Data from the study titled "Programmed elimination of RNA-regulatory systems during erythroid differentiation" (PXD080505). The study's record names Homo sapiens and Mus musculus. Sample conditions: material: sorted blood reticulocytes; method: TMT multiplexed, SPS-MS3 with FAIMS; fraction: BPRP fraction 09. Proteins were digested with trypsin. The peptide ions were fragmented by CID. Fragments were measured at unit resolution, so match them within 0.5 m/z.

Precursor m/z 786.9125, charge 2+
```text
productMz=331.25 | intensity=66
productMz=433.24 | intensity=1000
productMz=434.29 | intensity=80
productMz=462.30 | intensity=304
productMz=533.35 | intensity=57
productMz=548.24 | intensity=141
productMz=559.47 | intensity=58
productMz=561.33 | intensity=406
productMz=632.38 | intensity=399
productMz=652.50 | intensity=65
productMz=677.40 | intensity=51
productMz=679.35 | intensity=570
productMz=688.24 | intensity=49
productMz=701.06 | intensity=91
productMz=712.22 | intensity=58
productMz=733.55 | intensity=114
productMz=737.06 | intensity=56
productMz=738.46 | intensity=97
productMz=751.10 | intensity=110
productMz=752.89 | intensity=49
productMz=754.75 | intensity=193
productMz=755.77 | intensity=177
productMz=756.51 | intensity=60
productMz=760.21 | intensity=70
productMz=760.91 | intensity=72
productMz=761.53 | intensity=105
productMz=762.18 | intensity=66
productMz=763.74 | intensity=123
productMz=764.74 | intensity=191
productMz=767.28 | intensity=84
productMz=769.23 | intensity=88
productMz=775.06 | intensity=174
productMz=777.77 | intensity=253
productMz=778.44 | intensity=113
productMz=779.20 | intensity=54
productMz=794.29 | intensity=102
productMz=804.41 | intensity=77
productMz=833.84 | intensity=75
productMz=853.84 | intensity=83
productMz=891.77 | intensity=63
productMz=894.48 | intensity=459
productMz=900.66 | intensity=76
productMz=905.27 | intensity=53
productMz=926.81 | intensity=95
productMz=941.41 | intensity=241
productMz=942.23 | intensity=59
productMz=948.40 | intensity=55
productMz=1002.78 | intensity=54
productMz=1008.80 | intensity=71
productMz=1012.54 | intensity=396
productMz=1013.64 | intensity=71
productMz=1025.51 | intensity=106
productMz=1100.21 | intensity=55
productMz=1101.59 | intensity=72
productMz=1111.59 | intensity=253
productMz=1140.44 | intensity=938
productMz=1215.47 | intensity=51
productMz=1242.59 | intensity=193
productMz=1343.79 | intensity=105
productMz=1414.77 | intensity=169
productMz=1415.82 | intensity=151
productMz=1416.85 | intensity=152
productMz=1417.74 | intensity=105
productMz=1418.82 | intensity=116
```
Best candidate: (+229.16)-TMVAFDMDGK(+229.16) - confident, 99%
Elemental formula: C63[13C]8H115N13[15N]2O20S2 | Calculated monoisotopic mass: 1571.8093 Da | Error: +0.7 ppm | Bonds covered: 8 of 9 | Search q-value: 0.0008 | Measured neutral mass: 1571.810 Da | Order not shown by the fragments: G9-K10
Peak labels: y2 433.24 | b8 1140.44 | y4 679.35 | b6 894.48 | b3 561.33 | b4 632.38 | y7 1012.54 | b2 462.30 | p-H2O++ 777.77 | y8 1111.59 | y6 941.41 | y9 1242.59 | y3 548.24 | b7 1025.51 | y5 794.29 | y7 M+1 1013.64 | b1 331.25 | y6 M+1 942.23 | a3 533.35